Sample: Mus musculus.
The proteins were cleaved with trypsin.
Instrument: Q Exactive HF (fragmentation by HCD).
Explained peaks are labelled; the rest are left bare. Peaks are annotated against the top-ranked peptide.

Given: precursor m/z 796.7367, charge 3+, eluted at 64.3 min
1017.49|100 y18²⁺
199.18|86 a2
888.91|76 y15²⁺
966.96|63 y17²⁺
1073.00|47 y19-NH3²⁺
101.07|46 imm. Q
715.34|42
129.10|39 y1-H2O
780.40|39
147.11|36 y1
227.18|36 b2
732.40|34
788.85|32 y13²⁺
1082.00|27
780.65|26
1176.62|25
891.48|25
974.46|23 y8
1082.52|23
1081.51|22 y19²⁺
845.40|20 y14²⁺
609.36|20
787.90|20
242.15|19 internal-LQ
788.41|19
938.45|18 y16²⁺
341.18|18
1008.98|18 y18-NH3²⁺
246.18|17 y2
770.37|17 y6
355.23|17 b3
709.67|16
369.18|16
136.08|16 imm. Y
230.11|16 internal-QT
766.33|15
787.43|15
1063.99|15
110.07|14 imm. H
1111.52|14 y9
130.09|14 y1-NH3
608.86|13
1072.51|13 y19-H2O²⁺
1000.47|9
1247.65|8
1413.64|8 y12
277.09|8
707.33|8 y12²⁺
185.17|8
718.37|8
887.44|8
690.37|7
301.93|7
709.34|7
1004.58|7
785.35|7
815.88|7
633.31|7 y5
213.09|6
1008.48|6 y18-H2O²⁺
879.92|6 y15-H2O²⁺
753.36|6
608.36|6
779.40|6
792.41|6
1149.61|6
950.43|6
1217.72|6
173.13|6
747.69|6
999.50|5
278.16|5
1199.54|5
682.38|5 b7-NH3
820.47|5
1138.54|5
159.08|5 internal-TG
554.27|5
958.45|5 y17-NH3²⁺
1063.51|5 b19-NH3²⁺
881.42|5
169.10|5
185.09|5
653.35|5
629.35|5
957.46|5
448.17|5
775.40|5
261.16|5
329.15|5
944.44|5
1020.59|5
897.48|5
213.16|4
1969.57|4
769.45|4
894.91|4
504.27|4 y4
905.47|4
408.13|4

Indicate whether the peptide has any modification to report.
No, none.

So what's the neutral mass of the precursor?
2387.188 Da, obtained as 3 × (m/z − 1.00728).

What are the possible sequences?
LLQTGVSLYNTSHGFHEEEVK (prob. 99%)

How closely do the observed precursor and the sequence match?
m/z (calc) = 796.7325; error = +5.2 ppm.

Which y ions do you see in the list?
y1, y2, y4, y5, y6, y8, y9, y12, y13, y14, y15, y16, y17, y18 and y19.